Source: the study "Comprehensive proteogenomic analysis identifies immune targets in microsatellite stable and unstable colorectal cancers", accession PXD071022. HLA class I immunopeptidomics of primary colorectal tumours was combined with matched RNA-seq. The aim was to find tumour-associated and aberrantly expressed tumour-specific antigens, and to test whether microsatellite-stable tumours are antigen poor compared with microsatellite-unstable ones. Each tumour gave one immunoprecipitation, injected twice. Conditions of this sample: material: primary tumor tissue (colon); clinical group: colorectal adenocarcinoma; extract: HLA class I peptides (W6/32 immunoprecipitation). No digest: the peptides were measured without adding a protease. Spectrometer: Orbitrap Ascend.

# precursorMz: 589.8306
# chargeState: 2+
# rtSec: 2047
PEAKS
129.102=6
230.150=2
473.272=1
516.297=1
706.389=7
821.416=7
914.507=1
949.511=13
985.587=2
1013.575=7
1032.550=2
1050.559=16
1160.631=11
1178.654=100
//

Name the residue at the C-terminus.
F, phenylalanine.

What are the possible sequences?
KTKDGVREVF (confidence 99%)

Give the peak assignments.
706.389	y6
821.416	y7
949.511	y8
1050.559	y9
230.150	b2
473.272	b4
914.507	b8
1013.575	b9
1032.550	y9-H2O
1178.654	p